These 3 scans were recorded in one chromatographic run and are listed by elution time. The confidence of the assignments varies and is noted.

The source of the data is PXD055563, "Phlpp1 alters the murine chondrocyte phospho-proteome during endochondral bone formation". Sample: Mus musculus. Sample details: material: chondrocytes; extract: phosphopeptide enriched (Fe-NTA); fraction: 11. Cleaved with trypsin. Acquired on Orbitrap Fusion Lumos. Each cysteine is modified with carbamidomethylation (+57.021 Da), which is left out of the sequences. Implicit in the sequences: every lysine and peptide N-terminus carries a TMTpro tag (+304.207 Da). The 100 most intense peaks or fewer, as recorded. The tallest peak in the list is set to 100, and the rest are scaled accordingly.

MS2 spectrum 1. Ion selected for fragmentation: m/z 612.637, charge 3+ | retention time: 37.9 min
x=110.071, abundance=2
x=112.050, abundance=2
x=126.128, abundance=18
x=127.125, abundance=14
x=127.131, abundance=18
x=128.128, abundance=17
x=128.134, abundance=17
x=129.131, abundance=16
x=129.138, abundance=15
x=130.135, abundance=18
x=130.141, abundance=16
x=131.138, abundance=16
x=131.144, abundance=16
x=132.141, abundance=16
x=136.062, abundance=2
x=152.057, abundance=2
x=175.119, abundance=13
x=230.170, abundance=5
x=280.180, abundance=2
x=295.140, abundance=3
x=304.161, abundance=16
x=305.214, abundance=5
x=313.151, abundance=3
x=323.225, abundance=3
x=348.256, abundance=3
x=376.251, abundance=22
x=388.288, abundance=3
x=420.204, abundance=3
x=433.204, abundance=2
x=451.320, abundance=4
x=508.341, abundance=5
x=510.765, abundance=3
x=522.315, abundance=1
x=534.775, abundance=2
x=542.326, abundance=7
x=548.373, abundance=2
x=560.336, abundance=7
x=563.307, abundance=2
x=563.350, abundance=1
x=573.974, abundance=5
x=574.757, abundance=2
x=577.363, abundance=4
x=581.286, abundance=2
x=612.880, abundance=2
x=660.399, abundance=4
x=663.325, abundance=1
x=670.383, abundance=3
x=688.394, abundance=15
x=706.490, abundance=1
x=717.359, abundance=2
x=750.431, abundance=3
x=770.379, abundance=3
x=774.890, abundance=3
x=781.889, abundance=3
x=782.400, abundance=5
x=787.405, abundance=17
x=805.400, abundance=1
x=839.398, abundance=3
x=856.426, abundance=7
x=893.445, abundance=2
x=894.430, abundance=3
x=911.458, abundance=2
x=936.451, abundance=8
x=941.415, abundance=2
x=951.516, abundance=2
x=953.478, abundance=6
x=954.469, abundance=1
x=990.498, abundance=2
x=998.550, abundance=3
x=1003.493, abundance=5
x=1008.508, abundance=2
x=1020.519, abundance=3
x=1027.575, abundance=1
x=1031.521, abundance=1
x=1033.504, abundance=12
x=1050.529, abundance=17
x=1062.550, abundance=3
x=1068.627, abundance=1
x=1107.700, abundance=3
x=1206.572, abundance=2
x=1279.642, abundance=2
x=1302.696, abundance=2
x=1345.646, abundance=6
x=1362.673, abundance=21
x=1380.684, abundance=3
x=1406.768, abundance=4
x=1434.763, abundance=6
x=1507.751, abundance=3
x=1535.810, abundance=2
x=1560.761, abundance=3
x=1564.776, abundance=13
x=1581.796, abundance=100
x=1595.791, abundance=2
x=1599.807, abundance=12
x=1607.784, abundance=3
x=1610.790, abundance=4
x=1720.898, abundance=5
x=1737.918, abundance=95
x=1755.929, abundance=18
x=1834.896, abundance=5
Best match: APSQPPS[Phospho]PTREER
Certainty: 99%
Fragment annotation: [(126.128, "tag reporter"), (127.125, "tag reporter"), (127.131, "tag reporter"), (128.128, "tag reporter"), (128.134, "tag reporter"), (129.131, "tag reporter"), (129.138, "tag reporter"), (130.135, "tag reporter"), (130.141, "tag reporter"), (131.138, "tag reporter"), (131.144, "tag reporter"), (132.141, "tag reporter"), (175.119, "y1"), (295.140, "internal-PSQ-H2O"), (304.161, "y2"), (305.214, "intact tag"), (313.151, "internal-PSQ"), (348.256, "a1"), (376.251, "b1"), (433.204, "y3"), (542.326, "b3-H2O"), (560.336, "b3"), (574.757, "y9^2"), (660.399, "a4"), (670.383, "b4-H2O"), (688.394, "b4"), (770.379, "y6-NH3"), (782.400, "b12-H3PO4^2"), (787.405, "y6"), (856.426, "y7-H3PO4"), (951.516, "b7-H3PO4"), (953.478, "y8-H3PO4"), (1050.529, "y9-H3PO4"), (1362.673, "y12-H3PO4"), (1434.763, "b11-H3PO4")]

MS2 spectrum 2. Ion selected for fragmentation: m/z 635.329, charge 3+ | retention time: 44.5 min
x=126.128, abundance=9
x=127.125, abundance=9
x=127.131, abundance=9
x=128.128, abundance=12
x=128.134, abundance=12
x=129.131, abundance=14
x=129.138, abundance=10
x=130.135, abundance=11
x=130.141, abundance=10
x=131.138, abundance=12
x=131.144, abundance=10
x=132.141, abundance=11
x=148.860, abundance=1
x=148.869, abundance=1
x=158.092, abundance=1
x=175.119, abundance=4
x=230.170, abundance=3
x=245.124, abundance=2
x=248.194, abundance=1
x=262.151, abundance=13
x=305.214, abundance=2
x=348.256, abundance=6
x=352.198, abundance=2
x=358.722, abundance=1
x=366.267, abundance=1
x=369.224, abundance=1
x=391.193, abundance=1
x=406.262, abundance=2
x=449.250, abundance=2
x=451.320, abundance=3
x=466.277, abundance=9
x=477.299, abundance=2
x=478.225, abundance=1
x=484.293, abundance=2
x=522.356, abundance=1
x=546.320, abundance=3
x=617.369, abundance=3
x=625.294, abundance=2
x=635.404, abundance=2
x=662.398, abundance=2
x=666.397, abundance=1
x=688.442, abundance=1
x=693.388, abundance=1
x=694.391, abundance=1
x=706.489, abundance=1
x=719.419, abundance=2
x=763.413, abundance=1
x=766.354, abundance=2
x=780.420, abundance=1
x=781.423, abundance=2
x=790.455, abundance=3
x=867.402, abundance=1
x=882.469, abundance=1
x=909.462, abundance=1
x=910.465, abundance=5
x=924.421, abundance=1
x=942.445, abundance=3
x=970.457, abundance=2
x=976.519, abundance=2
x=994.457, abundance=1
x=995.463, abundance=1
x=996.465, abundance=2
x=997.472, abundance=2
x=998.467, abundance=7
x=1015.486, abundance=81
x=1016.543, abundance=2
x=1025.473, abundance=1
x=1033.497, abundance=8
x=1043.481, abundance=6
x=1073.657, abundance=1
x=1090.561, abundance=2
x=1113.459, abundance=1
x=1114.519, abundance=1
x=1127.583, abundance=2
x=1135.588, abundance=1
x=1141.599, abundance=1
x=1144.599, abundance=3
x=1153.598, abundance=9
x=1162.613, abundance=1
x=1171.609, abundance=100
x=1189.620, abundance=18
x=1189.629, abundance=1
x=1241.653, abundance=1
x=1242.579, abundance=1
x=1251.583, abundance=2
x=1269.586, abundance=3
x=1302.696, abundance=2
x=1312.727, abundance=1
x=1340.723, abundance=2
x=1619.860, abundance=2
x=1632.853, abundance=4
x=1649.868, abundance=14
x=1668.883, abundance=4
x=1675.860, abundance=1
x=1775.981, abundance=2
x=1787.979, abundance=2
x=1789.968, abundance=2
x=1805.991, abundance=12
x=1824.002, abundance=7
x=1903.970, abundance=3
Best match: RSS[Phospho]VNGEAGPVPPPR
Certainty: 55%
Other candidates: RS[Phospho]SVNGEAGPVPPPR (confidence 40%)
The doubt is over which residue is modified.
Fragment annotation under the best match: [(126.128, "tag reporter"), (127.125, "tag reporter"), (127.131, "tag reporter"), (128.128, "tag reporter"), (128.134, "tag reporter"), (129.131, "tag reporter"), (129.138, "tag reporter"), (130.135, "tag reporter"), (130.141, "tag reporter"), (131.138, "tag reporter"), (131.144, "tag reporter"), (132.141, "tag reporter"), (158.092, "y1-NH3"), (175.119, "y1"), (305.214, "intact tag"), (352.198, "y3-NH3"), (358.722, "b4-H3PO4^2"), (369.224, "y3"), (449.250, "y4-NH3"), (466.277, "y4"), (617.369, "b3-H3PO4"), (662.398, "y6"), (719.419, "y7"), (790.455, "y8"), (976.519, "y10"), (1016.543, "b7-H3PO4"), (1090.561, "y11"), (1114.519, "b7"), (1144.599, "b9-H3PO4"), (1171.609, "y12-H2O"), (1189.629, "y12"), (1241.653, "b10-H3PO4"), (1242.579, "b9"), (1340.723, "b11-H3PO4"), (1903.970, "precursor")]

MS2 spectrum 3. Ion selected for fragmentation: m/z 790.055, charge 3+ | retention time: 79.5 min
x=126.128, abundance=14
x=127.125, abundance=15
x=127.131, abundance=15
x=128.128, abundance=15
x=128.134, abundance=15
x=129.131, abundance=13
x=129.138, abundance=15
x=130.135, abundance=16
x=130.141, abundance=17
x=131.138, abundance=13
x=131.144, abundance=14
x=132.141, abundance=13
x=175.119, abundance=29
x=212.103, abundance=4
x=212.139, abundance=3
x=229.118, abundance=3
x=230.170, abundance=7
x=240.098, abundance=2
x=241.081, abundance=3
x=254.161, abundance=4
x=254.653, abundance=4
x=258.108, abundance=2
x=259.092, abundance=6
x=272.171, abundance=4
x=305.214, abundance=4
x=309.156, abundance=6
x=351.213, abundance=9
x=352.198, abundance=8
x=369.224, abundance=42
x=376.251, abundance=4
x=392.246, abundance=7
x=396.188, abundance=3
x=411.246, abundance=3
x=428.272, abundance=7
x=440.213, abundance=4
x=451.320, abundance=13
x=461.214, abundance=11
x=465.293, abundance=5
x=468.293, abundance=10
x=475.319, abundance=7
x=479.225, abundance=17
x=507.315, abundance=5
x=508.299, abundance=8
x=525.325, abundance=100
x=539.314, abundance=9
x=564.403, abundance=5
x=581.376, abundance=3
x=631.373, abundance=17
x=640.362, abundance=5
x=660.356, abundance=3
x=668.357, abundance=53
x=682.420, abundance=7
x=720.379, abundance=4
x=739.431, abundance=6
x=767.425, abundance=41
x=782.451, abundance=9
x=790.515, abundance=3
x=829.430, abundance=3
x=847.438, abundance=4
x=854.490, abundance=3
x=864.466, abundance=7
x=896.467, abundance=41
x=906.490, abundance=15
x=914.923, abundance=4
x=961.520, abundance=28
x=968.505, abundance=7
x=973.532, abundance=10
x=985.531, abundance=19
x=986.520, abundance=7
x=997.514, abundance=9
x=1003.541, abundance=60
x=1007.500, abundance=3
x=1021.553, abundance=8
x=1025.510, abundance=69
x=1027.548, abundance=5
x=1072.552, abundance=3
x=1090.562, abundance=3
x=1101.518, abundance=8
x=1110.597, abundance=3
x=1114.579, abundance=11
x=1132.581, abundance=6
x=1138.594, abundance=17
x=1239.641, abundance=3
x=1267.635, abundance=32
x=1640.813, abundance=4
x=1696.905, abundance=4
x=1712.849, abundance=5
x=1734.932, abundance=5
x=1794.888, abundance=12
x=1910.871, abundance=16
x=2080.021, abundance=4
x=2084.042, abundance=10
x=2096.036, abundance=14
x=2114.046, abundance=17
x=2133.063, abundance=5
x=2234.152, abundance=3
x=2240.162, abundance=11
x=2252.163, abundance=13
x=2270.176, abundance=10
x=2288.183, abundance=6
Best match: SFEVEEIEPPNST[Phospho]PPRR
Certainty: 95%
Fragment annotation: [(126.128, "tag reporter"), (127.125, "tag reporter"), (127.131, "tag reporter"), (128.128, "tag reporter"), (128.134, "tag reporter"), (129.131, "tag reporter"), (129.138, "tag reporter"), (130.135, "tag reporter"), (130.141, "tag reporter"), (131.138, "tag reporter"), (131.144, "tag reporter"), (132.141, "tag reporter"), (175.119, "y1"), (212.103, "internal-PN"), (229.118, "internal-EV"), (241.081, "internal-EE-H2O"), (254.161, "internal-PR"), (254.653, "y4-NH3^2"), (259.092, "internal-EE"), (305.214, "intact tag"), (309.156, "internal-PPN"), (351.213, "internal-PPR"), (392.246, "b1"), (396.188, "internal-PPNS"), (411.246, "y3-NH3"), (428.272, "y3"), (507.315, "y4-H2O"), (508.299, "y4-NH3"), (525.325, "y4"), (539.314, "b2"), (640.362, "a3"), (668.357, "b3"), (739.431, "a4"), (767.425, "b4"), (896.467, "b5"), (906.490, "y8-H3PO4"), (997.514, "a6"), (1003.541, "y9-H3PO4"), (1007.500, "b6-H2O"), (1025.510, "b6"), (1101.518, "y9"), (1110.597, "a7"), (1132.581, "y10-H3PO4"), (1138.594, "b7"), (1239.641, "a8"), (1267.635, "b8")]